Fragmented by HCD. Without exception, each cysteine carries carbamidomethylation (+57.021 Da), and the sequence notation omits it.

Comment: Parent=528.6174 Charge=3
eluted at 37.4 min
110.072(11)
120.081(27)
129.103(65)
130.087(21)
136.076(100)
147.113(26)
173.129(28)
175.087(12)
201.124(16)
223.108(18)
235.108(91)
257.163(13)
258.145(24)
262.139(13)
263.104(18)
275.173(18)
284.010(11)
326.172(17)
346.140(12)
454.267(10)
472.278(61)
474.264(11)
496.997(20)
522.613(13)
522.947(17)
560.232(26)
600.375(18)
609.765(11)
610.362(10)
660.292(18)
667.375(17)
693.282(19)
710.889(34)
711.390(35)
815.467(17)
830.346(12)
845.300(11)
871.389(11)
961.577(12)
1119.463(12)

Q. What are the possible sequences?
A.
- YSDKEFTIKPLDK | 99%

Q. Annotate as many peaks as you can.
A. 120.08 = immonium F, 129.10 = y1-H2O, 130.09 = y1-NH3, 136.08 = immonium Y, 147.11 = y1, 223.11 = a2, 258.15 = int KE, 262.14 = y2, 326.17 = int PLD, 454.27 = y4-H2O, 472.28 = y4, 474.26 = y12+++, 522.61 = precursor-H2O+++, 522.95 = precursor-NH3+++, 600.38 = y5, 667.38 = y11++, 710.89 = y12++, 711.39 = y12++ iso1, 871.39 = b7, 961.58 = y8